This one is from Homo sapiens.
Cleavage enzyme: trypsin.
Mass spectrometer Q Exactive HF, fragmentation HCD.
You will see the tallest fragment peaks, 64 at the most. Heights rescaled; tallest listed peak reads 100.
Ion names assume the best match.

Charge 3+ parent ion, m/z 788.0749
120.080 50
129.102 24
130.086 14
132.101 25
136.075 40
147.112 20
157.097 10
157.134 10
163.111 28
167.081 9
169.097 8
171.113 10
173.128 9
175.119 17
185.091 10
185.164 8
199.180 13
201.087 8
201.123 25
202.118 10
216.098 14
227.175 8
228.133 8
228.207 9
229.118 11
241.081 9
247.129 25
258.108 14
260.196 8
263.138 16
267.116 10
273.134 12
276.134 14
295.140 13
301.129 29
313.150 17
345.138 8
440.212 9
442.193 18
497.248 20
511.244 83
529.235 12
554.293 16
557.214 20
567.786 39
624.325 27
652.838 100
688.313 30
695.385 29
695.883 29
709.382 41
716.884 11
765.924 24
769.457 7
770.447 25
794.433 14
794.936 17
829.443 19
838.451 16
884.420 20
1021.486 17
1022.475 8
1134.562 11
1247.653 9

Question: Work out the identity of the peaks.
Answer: 132.101 [y1 +L] | 247.129 [y2 +D] | 688.313 [y6] | 301.129 [b2 +HY] | 529.235 [b4 +LD] | 884.420 [b7 +QLN] | 1021.486 [b8 +H] | 511.244 [b8++] | 1134.562 [b9 +I] | 567.786 [b9++] | 1247.653 [b10 +L] | 624.325 [b10++] | 652.838 [b11++ +G] | 709.382 [b12++ +I] | 765.924 [b13++ +L] | 794.433 [b14++ +G] | 229.118 [y2-H2O] | 829.443 [b15-NH3++] | 273.134 [a2] | 157.097 [int. SP-CO] | 167.081 [int. SP-H2O] | 171.113 [int. LG] | 185.091 [int. SP] | 199.180 [int. IL-CO] | 216.098 [int. SQ] | 227.175 [int. IL] | 228.133 [int. LN] | 258.108 [int. QE] | 295.140 [int. PSQ-H2O] | 313.150 [int. PSQ] | 345.138 [int. SQE] | 442.193 [int. PSQE] | 557.214 [int. PSQED] | 136.075 [Imm-Y] | 794.936 [b14++ M+1]

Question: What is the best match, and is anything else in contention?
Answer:
- HYLDQLNHILGILGSPSQEDL [secure, 99%]

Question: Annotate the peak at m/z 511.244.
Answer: The ion at m/z 511.244 is b8++, corresponding to the first 8 residues (HYLDQLNH), charge 2+.